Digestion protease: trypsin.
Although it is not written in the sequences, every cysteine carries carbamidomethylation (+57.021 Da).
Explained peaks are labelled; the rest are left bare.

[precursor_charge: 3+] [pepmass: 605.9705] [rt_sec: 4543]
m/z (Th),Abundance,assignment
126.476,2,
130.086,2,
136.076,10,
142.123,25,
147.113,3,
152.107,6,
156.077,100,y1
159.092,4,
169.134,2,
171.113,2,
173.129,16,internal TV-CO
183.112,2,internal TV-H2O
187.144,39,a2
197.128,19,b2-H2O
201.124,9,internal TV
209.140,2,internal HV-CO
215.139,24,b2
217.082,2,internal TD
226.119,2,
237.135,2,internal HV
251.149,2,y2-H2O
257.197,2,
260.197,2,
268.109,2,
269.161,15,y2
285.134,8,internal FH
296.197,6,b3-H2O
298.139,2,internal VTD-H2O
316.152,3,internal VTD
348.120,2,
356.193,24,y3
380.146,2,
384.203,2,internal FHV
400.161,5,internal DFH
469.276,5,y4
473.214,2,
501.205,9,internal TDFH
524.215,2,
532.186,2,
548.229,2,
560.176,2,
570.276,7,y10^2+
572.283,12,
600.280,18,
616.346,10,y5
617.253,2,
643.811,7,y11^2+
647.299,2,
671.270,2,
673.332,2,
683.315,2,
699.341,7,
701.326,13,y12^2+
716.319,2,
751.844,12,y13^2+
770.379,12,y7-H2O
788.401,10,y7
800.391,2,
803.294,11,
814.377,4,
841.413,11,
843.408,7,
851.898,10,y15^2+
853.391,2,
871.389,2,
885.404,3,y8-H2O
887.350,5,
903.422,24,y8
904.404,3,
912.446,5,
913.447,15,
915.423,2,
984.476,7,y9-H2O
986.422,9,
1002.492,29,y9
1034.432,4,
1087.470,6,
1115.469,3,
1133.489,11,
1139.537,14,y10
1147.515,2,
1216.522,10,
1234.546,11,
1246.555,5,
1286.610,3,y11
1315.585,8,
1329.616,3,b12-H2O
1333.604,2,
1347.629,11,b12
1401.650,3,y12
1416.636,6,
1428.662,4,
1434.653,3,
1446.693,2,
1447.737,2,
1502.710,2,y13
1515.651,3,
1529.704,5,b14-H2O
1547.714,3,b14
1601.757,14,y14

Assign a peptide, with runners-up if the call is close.
ITVTDFHVDGDFISLH (almost certain)